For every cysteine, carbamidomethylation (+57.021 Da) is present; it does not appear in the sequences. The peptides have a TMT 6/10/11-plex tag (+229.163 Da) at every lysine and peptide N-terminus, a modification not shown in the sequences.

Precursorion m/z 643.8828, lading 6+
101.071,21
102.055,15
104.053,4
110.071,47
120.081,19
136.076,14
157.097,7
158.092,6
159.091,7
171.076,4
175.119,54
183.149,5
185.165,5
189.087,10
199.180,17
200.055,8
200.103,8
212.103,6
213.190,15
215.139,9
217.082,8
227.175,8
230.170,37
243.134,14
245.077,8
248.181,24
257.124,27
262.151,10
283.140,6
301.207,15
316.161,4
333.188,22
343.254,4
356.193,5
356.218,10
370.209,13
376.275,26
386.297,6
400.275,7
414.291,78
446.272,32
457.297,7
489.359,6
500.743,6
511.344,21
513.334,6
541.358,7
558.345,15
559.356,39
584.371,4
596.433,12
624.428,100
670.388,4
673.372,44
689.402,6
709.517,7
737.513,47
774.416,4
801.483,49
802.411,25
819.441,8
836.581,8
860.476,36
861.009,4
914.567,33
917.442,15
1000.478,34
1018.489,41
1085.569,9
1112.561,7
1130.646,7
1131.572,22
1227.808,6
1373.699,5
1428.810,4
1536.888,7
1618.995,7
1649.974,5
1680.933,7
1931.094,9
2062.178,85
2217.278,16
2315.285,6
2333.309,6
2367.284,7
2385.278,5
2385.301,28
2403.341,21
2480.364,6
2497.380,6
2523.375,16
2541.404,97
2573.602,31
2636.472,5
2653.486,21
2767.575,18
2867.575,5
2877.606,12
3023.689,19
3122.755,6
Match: ALPLIVGAQLIHADKLGEKVEDSTMPIRR
Assignment confidence: very likely
Mods: only the fixed ones; Calculated mass: 3857.2533 Da; Precursor mass error: -0.0 ppm; From protein: Heterochromatin protein 1-binding protein 3 (HP1BP3, Q5SSJ5); Position in protein: 15-43; Species: Homo sapiens; Order not shown by the fragments: G7-L10, I11-H12, A13-D14, K15-D22, S23-M25, P26-R28
Matched peaks:
| m/z | ion |
|---|---|
| 624.43 | b4 |
| 414.29 | b2 |
| 175.12 | y1 |
| 110.07 | immonium H |
| 737.51 | b5 |
| 230.17 | cleaved tag |
| 860.48 | y7 |
| 257.12 | int GAQ |
| 101.07 | immonium Q |
| 2653.49 | y19 |
| 511.34 | b3 |
| 2403.34 | y17 |
| 2523.38 | y18-NH3 |
| 2217.28 | y15 |
| 301.21 | b1 |
| 102.06 | immonium E |
| 370.21 | int GAQL |
| 596.43 | a4 |
| 2877.61 | y21-NH3 |
| 836.58 | b6 |
| 541.36 | y4 |
| 709.52 | a5 |
| 2315.29 | y16-NH3 |
| 386.30 | a2 |
| 158.09 | y1-NH3 |
| 356.19 | int VGAQ |
| 2636.47 | y19-NH3 |
| 104.05 | immonium M |

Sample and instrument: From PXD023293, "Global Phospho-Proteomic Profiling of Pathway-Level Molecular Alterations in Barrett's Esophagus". This one is from Homo sapiens. Sample conditions: material: esophageal biopsy; multiplexed: Barrett's esophagus, paired adjacent normal and non-Barrett's control biopsies. Digestion was done with trypsin. The peptides were measured on Q Exactive HF-X. The peak lists were processed by MaxQuant, which moves fragments of known charge to their 1+ m/z.